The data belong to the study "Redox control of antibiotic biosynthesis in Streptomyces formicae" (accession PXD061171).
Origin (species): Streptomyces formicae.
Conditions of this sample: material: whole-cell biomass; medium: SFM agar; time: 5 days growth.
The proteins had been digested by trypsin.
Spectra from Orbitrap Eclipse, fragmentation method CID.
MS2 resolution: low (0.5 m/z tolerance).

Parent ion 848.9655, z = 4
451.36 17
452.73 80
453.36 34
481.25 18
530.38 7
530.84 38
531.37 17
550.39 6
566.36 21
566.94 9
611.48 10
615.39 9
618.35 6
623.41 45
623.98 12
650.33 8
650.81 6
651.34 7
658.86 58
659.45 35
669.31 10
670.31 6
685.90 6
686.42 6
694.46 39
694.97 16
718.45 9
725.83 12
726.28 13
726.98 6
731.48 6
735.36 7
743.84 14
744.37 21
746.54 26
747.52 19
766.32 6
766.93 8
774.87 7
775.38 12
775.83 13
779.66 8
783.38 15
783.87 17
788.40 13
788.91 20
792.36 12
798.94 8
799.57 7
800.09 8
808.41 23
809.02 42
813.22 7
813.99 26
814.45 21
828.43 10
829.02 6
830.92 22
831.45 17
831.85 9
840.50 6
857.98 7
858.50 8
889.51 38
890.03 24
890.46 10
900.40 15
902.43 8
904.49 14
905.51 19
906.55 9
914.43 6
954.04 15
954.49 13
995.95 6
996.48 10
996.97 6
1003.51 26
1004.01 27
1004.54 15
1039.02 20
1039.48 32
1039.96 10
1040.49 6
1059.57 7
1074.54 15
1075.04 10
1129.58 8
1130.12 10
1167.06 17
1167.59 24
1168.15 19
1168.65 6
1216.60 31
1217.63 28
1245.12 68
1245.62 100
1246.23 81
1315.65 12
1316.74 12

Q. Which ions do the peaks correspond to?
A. 451.36 [y1 +K[TMTpro]] | 611.48 [y2 +C[Carbamidomethyl]] | 904.49 [y5 +PPV] | 452.73 [y5(2+)] | 1245.62 [y8 +NAR] | 623.41 [y8(2+)] | 658.86 [y9(2+) +A] | 694.46 [y10(2+) +A] | 808.41 [y12(2+) +EV] | 857.98 [y13(2+) +V] | 914.43 [y14(2+) +L] | 618.35 [b3 +[TMTpro]-ALE] | 731.48 [b4 +L] | 1059.57 [b7 +AQE] | 889.51 [b13(2+)] | 954.04 [b14(2+) +E] | 1003.51 [b15(2+) +V] | 1039.48 [b16(2+) +A] | 1074.54 [b17(2+) +A] | 1167.06 [b19(2+) +NA] | 1245.12 [b20(2+) +R]

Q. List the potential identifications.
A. {"[TMTpro]-ALELAQEYDLDLVEVAANARPPVC[Carbamidomethyl]K[TMTpro]": "very strong, 99%"}

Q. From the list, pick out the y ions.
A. y1, y2, y5, y8, y9, y10, y12, y13 and y14.